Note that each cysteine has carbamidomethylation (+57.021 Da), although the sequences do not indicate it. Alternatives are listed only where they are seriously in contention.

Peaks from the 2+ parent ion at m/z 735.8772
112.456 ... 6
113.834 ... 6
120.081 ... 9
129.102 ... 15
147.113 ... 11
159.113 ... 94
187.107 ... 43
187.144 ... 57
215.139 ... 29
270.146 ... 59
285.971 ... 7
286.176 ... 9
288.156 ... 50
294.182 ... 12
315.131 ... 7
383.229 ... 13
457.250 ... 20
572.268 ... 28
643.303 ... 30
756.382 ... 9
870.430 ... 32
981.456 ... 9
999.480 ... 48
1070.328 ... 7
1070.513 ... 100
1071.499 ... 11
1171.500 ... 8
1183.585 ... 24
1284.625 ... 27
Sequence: SVTLAENLADYFK
Confidence: 0.99
Modifications: none; Molecular formula: C67H103N15O22; Precursor error: -0.2 ppm; Matched intensity: 94%; Species: Bacillus subtilis; Observed mass: 1469.740 Da
Identified fragments:
120.081 imm F
129.102 y1-18
147.113 y1
159.113 a2
187.107 b2
187.144 internal-TL-28
215.139 internal-TL
270.146 b3-18
286.176 internal-TLA
288.156 b3
294.182 y2
315.131 internal-AEN
383.229 b4-18
457.250 y3
572.268 y4
643.303 y5
756.382 y6
870.430 y7
981.456 y8-18
999.480 y8
1070.513 y9
1183.585 y10
1284.625 y11

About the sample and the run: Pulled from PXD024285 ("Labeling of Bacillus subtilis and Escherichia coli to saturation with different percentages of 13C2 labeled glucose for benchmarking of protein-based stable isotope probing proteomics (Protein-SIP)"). The study covers Escherichia coli and Bacillus subtilis subsp. subtilis 6051-HGW. Recorded for this sample: strain: ATCC 6051; material: cells; medium: Bacillus minimal medium with glucose; treatment: glucose-2-13C labeling; dose: 0% 13C2 glucose (natural abundance). The digestion used trypsin. The spectra come from Q Exactive Plus, and fragmentation was by HCD.